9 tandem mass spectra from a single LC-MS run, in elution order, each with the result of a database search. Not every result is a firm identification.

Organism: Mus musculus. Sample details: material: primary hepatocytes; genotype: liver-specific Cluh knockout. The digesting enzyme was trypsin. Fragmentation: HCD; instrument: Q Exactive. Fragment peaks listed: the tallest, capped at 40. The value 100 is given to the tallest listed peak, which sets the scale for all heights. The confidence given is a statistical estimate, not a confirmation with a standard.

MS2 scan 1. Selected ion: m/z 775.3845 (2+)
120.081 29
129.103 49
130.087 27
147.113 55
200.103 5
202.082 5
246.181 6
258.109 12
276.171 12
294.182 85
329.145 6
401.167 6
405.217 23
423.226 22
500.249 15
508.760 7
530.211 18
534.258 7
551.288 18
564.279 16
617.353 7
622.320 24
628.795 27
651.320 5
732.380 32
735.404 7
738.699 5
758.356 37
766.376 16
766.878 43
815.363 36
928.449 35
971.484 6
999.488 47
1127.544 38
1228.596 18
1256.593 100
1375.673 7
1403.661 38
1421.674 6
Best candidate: SNAQRQ[Deamidated]EIAQEFK (0.45); SNAQ[Deamidated]RQEIAQEFK (0.45)
Positional isomers that this scan does not fully resolve.
Organism: Mus musculus
Ion assignments for the leading candidate:
120.081 29 imm(F)
129.103 49 y1-H2O
130.087 27 y1-NH3
147.113 55 y1
200.103 5 int AQ
202.082 5 b2
246.181 6 unassigned
258.109 12 int QE
276.171 12 y2-H2O
294.182 85 y2
329.145 6 int AQE
401.167 6 unassigned
405.217 23 y3-H2O
423.226 22 y3
500.249 15 b9(2+)
508.760 7 unassigned
530.211 18 unassigned
534.258 7 y4-NH3
551.288 18 y4
564.279 16 b10(2+)
617.353 7 unassigned
622.320 24 y5
628.795 27 b11(2+)
651.320 5 unassigned
732.380 32 unassigned
735.404 7 y6
738.699 5 unassigned
758.356 37 unassigned
766.376 16 precursor-H2O(2+)
766.878 43 precursor-NH3(2+)
815.363 36 b7
928.449 35 b8
971.484 6 unassigned
999.488 47 b9
1127.544 38 b10
1228.596 18 a11
1256.593 100 b11
1375.673 7 unassigned
1403.661 38 b12
1421.674 6 unassigned

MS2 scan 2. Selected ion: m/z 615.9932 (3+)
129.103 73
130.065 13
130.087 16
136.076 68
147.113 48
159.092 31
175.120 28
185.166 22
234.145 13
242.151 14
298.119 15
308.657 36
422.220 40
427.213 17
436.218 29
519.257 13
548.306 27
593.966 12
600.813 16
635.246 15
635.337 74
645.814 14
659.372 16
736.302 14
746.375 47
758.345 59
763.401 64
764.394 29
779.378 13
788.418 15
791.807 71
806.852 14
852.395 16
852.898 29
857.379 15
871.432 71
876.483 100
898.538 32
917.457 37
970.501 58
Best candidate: GTGREQQ[Deamidated]IVIQSSGGLSK (0.45); GTGREQ[Deamidated]QIVIQSSGGLSK (0.40); something unlisted (0.15)
Positional isomers that this scan does not fully resolve.
Organism: Mus musculus
Ion assignments for the leading candidate:
129.103 73 y1-H2O
130.065 13 unassigned
130.087 16 y1-NH3
136.076 68 unassigned
147.113 48 y1
159.092 31 unassigned
175.120 28 unassigned
185.166 22 unassigned
234.145 13 y2
242.151 14 int IQ
298.119 15 unassigned
308.657 36 unassigned
422.220 40 unassigned
427.213 17 b8-H2O(2+)
436.218 29 b8(2+)
519.257 13 unassigned
548.306 27 y6
593.966 12 unassigned
600.813 16 unassigned
635.246 15 unassigned
635.337 74 y7
645.814 14 unassigned
659.372 16 unassigned
736.302 14 unassigned
746.375 47 y8-NH3
758.345 59 b7
763.401 64 y8
764.394 29 unassigned
779.378 13 unassigned
788.418 15 unassigned
791.807 71 unassigned
806.852 14 unassigned
852.395 16 unassigned
852.898 29 unassigned
857.379 15 unassigned
871.432 71 b8
876.483 100 y9
898.538 32 unassigned
917.457 37 unassigned
970.501 58 b9

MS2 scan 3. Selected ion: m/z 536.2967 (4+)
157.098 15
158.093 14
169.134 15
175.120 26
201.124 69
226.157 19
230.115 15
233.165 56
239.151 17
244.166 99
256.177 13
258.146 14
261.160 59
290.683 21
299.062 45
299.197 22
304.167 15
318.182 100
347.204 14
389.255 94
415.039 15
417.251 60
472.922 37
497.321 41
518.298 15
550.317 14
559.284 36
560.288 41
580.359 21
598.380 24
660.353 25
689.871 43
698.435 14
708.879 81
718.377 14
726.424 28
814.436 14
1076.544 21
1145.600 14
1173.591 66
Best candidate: VRIQTQPGYAN[Deamidated]TLREAVPK (0.75); something unlisted (0.25)
Ion assignments:
157.098 15 unassigned
158.093 14 unassigned
169.134 15 unassigned
175.120 26 unassigned
201.124 69 unassigned
226.157 19 y2-H2O
230.115 15 unassigned
233.165 56 unassigned
239.151 17 b2-NH3
244.166 99 y2
256.177 13 b2
258.146 14 unassigned
261.160 59 unassigned
290.683 21 b5-H2O(2+)
299.062 45 unassigned
299.197 22 unassigned
304.167 15 unassigned
318.182 100 unassigned
347.204 14 unassigned
389.255 94 unassigned
415.039 15 unassigned
417.251 60 unassigned
472.922 37 y13(3+)
497.321 41 b4
518.298 15 unassigned
550.317 14 unassigned
559.284 36 unassigned
560.288 41 unassigned
580.359 21 b5-H2O
598.380 24 unassigned
660.353 25 y12(2+)
689.871 43 unassigned
698.435 14 a6
708.879 81 y13(2+)
718.377 14 unassigned
726.424 28 b6
814.436 14 unassigned
1076.544 21 unassigned
1145.600 14 unassigned
1173.591 66 unassigned

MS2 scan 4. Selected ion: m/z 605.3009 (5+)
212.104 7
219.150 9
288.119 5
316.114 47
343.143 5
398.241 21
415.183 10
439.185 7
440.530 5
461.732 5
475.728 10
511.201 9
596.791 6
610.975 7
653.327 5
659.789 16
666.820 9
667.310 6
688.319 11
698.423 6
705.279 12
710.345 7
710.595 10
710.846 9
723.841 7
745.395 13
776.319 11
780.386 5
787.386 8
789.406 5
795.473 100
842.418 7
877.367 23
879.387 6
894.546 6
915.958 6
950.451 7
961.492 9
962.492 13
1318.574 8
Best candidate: ALNDHHVYLEGTLLKP[Oxidation]NM[Oxidation]VTAGHAC[Carbamidomethyl]TK (0.20); ALNDHHVYLEGTLLKPNM[Oxidation]VTAGH[Oxidation]AC[Carbamidomethyl]TK (0.20); something unlisted (0.60)
Positional isomers that this scan does not fully resolve.
Ion assignments for the leading candidate:
212.104 7 unassigned
219.150 9 unassigned
288.119 5 int EGT
316.114 47 unassigned
343.143 5 unassigned
398.241 21 unassigned
415.183 10 unassigned
439.185 7 unassigned
440.530 5 unassigned
461.732 5 unassigned
475.728 10 b8(2+)
511.201 9 unassigned
596.791 6 b10(2+)
610.975 7 y17(3+)
653.327 5 unassigned
659.789 16 y12(2+)
666.820 9 b12-H2O(2+)
667.310 6 b12-NH3(2+)
688.319 11 b6
698.423 6 unassigned
705.279 12 unassigned
710.345 7 unassigned
710.595 10 unassigned
710.846 9 unassigned
723.841 7 y13(2+)
745.395 13 unassigned
776.319 11 unassigned
780.386 5 y14(2+)
787.386 8 b7
789.406 5 unassigned
795.473 100 unassigned
842.418 7 unassigned
877.367 23 unassigned
879.387 6 unassigned
894.546 6 unassigned
915.958 6 y17(2+)
950.451 7 b8
961.492 9 unassigned
962.492 13 unassigned
1318.574 8 y12

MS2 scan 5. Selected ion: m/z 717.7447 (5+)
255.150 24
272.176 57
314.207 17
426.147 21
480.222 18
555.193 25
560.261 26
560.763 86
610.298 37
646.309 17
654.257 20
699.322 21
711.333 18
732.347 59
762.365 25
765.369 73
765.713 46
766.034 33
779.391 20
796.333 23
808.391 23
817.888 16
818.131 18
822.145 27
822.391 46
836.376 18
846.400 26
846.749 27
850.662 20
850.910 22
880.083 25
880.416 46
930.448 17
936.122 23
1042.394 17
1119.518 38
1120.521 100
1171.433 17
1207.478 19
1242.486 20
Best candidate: WIDIHNPATNEVVGRVPQSTKAEM[Dioxidation]DAAVESC[Carbamidomethyl]K (0.25); something unlisted (0.75)
Ion assignments:
255.150 24 unassigned
272.176 57 a2
314.207 17 unassigned
426.147 21 unassigned
480.222 18 unassigned
555.193 25 unassigned
560.261 26 unassigned
560.763 86 unassigned
610.298 37 unassigned
646.309 17 b11(2+)
654.257 20 unassigned
699.322 21 y19(3+)
711.333 18 unassigned
732.347 59 y20(3+)
762.365 25 b6-NH3
765.369 73 y21(3+)
765.713 46 unassigned
766.034 33 unassigned
779.391 20 b6
796.333 23 unassigned
808.391 23 y22(3+)
817.888 16 unassigned
818.131 18 unassigned
822.145 27 unassigned
822.391 46 unassigned
836.376 18 unassigned
846.400 26 y23(3+)
846.749 27 unassigned
850.662 20 unassigned
850.910 22 unassigned
880.083 25 y24(3+)
880.416 46 y24(3+)+i
930.448 17 b8-NH3
936.122 23 y26(3+)
1042.394 17 unassigned
1119.518 38 unassigned
1120.521 100 unassigned
1171.433 17 unassigned
1207.478 19 unassigned
1242.486 20 y11

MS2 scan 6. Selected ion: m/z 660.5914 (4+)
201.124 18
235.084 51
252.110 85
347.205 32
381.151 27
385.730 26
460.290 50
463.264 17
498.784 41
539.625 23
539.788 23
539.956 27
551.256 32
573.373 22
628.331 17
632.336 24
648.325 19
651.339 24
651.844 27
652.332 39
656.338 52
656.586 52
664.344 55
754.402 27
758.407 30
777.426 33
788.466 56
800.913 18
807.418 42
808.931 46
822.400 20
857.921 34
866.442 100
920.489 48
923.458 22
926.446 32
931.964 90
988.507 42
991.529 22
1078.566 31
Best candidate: NHQ[Deamidated]GLLLMDTTFRDAHQSLLATR (0.98)
Order not shown by the fragments: N1-H2, G4-L5, T11-D14, Q17-S18, A21-R23
Ion assignments:
201.124 18 int SL
235.084 51 b2-NH3
252.110 85 b2
347.205 32 y3
381.151 27 b3
385.730 26 y7-H2O(2+)
460.290 50 y4
463.264 17 y8(2+)
498.784 41 y9(2+)
539.625 23 y14(3+)
539.788 23 unassigned
539.956 27 y14(3+)+i
551.256 32 b5
573.373 22 y5
628.331 17 unassigned
632.336 24 unassigned
648.325 19 unassigned
651.339 24 unassigned
651.844 27 unassigned
652.332 39 unassigned
656.338 52 precursor-NH3(4+)
656.586 52 precursor-NH3(4+)+i
664.344 55 b6
754.402 27 unassigned
758.407 30 y13(2+)
777.426 33 b7
788.466 56 y7
800.913 18 unassigned
807.418 42 unassigned
808.931 46 y14(2+)
822.400 20 b14(2+)
857.921 34 b15(2+)
866.442 100 y15(2+)
920.489 48 unassigned
923.458 22 y16-NH3(2+)
926.446 32 b16(2+)
931.964 90 y16(2+)
988.507 42 y17(2+)
991.529 22 unassigned
1078.566 31 unassigned

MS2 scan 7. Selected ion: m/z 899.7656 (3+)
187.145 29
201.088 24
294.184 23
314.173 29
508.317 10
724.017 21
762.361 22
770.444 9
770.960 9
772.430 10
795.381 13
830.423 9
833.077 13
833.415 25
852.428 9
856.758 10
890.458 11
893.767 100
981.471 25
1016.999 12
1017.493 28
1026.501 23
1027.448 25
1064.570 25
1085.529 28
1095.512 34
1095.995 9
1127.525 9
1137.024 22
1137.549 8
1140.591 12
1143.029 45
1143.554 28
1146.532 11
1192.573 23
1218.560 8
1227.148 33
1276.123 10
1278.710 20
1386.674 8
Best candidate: EALVDHAEEFSGRGEQATFN[Deamidated]TLFK (0.50); EALVDHAEEFSGRGEQ[Deamidated]ATFNTLFK (0.30); something unlisted (0.20)
Positional isomers that this scan does not fully resolve.
Organism: Mus musculus
Ion assignments for the leading candidate:
187.145 29 unassigned
201.088 24 b2
294.184 23 y2
314.173 29 b3
508.317 10 y4
724.017 21 unassigned
762.361 22 unassigned
770.444 9 unassigned
770.960 9 unassigned
772.430 10 unassigned
795.381 13 y21(3+)
830.423 9 unassigned
833.077 13 y22(3+)
833.415 25 y22(3+)+i
852.428 9 y15(2+)
856.758 10 y23(3+)
890.458 11 unassigned
893.767 100 precursor-H2O(3+)
981.471 25 y17(2+)
1016.999 12 y18(2+)
1017.493 28 y18(2+)+i
1026.501 23 unassigned
1027.448 25 unassigned
1064.570 25 unassigned
1085.529 28 y19(2+)
1095.512 34 b20(2+)
1095.995 9 unassigned
1127.525 9 unassigned
1137.024 22 b21-H2O(2+)
1137.549 8 unassigned
1140.591 12 unassigned
1143.029 45 y20(2+)
1143.554 28 unassigned
1146.532 11 unassigned
1192.573 23 y21(2+)
1218.560 8 unassigned
1227.148 33 unassigned
1276.123 10 y23-NH3(2+)
1278.710 20 unassigned
1386.674 8 unassigned

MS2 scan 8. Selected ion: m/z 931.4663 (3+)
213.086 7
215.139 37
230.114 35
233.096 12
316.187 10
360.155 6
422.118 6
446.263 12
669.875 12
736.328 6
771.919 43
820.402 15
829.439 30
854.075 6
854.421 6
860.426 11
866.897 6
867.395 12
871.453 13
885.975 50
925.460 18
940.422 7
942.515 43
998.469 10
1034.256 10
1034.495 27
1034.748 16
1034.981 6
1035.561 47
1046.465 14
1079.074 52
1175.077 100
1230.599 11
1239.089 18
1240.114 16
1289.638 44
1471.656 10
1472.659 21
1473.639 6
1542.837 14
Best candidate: not identified

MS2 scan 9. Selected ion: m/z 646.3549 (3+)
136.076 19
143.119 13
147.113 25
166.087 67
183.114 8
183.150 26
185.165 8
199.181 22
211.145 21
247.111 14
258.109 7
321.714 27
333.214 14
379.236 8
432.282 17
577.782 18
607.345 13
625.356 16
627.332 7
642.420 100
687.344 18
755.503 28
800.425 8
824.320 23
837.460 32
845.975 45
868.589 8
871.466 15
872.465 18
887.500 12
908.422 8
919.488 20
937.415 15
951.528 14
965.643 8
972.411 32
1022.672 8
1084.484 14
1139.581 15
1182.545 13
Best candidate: VM[Oxidation]QEEIFGPILPIVSVK and a sodium ion in place of a proton (+21.982 Da), position not fixed by the fragments (0.90)
Ion assignments:
136.076 19 unassigned
143.119 13 unassigned
147.113 25 y1
166.087 67 unassigned
183.114 8 b2-CH4SO
183.150 26 int PI-CO
185.165 8 unassigned
199.181 22 unassigned
211.145 21 int PI
247.111 14 b2
258.109 7 int QE
321.714 27 y6(2+)
333.214 14 y3
379.236 8 unassigned
432.282 17 y4
577.782 18 unassigned
607.345 13 unassigned
625.356 16 unassigned
627.332 7 unassigned
642.420 100 y6
687.344 18 unassigned
755.503 28 y7
800.425 8 unassigned
824.320 23 unassigned
837.460 32 y15-NH3(2+)
845.975 45 y15(2+)
868.589 8 y8
871.466 15 unassigned
872.465 18 unassigned
887.500 12 y16-CH4SO(2+)
908.422 8 unassigned
919.488 20 y16(2+)
937.415 15 unassigned
951.528 14 unassigned
965.643 8 y9
972.411 32 b8
1022.672 8 y10
1084.484 14 unassigned
1139.581 15 unassigned
1182.545 13 b10